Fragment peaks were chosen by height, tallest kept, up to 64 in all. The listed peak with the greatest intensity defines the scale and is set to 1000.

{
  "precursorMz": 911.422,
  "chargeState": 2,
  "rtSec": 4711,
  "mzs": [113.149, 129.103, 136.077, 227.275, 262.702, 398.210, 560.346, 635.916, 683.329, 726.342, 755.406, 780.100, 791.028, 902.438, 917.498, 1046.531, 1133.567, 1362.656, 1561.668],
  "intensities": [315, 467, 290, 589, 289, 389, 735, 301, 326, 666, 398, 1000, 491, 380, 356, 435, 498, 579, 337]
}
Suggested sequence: GSVSEDNSEDEISNLVK - probable
Elemental formula: C73H120N20O34
Calculated mass: 1820.8276 Da
Matched intensity: 39%
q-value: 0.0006
Taxon: Homo sapiens
Measured neutral mass: 1820.829 Da
Specificity: one end was not made by the enzyme
Annotated peaks:
129.103 → y1-H2O
560.346 → y5
917.498 → y8
1046.531 → y9
1133.567 → y10
1362.656 → y12
1561.668 → y14-NH3

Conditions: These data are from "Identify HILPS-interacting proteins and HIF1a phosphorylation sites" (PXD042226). The sample was obtained from Homo sapiens. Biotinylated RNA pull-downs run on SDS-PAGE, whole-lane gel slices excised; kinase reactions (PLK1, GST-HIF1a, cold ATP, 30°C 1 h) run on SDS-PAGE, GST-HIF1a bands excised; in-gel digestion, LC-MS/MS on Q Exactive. The sample: material: RNA pull-down eluate; treatment: bait: biotinylated antisense HILPS RNA (control). Digestion protease: trypsin. Fragmentation was carried out by HCD, with Q Exactive as the instrument.